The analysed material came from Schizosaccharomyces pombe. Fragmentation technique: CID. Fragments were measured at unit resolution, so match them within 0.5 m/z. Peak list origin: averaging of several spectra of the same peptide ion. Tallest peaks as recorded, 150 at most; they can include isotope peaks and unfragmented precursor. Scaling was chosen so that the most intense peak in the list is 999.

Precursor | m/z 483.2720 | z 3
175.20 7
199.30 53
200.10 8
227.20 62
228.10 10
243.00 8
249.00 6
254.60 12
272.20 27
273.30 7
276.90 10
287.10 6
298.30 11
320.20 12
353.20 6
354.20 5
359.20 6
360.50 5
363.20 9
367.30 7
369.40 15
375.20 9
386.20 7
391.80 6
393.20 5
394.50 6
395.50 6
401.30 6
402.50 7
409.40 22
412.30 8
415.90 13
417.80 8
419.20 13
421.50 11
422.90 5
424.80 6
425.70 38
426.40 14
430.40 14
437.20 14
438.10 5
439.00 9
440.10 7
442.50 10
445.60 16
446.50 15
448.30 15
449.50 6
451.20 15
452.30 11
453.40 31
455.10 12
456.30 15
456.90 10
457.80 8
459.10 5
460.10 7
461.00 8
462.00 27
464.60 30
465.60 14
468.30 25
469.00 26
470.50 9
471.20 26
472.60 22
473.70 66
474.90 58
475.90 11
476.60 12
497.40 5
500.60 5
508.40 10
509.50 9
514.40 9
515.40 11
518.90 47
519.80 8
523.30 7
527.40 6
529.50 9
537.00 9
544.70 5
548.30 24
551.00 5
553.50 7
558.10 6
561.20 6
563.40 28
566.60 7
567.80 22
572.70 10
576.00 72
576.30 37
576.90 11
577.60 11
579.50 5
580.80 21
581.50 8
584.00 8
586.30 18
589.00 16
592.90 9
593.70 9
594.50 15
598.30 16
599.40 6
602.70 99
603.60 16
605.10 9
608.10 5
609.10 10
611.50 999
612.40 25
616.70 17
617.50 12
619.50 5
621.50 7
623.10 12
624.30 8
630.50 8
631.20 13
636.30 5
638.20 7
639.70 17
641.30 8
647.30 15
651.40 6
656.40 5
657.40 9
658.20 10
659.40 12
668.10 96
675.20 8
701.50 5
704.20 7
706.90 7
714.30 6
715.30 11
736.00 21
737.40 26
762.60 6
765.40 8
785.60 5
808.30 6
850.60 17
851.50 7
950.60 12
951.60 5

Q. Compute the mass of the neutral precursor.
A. 1446.794 Da [(m/z − 1.00728) × 3].

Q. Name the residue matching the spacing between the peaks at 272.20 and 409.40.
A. For a gap of 137.20, the match is histidine (H), with residue mass 137.06.

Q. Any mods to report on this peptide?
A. No, nothing to report.

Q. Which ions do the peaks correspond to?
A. y11 2+ (611.50), y11-H2O 2+ or y11-NH3 2+ (602.70), y12 2+ (668.10), y10 2+ (576.00), b2 (227.20), a2 (199.30), y9 2+ (518.90), y7 2+ (425.70), y2 (272.20), b9-H2O 2+ (462.00), y6 (737.40), y3 (409.40)

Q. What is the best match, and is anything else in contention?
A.
1. LLANSVLNDVHPR, confident

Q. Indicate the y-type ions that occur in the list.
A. y2, y3, y6, y7, y9, y10, y11 and y12.